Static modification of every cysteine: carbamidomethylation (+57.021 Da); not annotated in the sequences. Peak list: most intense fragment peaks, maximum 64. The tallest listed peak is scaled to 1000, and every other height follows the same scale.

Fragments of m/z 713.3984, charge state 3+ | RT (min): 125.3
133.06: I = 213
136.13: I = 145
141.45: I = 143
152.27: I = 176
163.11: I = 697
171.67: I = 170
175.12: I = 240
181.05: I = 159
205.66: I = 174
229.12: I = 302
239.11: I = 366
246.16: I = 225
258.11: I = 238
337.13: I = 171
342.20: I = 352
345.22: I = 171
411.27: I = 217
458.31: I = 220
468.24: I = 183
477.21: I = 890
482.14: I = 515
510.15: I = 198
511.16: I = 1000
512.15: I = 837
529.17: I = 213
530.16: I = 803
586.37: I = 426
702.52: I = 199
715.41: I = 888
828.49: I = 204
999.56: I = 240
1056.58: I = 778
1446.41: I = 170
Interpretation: LDLLSGLAEGLGGNIEQLVAR [0.99]
Modifications: none
Monoisotopic mass: 2137.1743 Da
Intensity explained: 36%
Cleavages seen: 11 of 20
From protein: Transportin-1 (TNPO1, Q92973)
Residues: 653-673
Taxon: Homo sapiens
Cleavage: one end was not made by the enzyme
Stretches of unproven order: L1-D2, L4-L11, G13-N14
Peak annotations: 175.12 y1, 229.12 b2, 246.16 y2, 258.11 int(AEG), 342.20 b3, 345.22 y3, 458.31 y4, 586.37 y5, 715.41 y6, 828.49 y7, 999.56 y9, 1056.58 y10

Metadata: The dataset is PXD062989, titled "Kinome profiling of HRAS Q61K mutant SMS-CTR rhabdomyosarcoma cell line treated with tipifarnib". The sample derives from Homo sapiens. Peptides were generated by digestion with trypsin. Acquired on Q Exactive HF with HCD.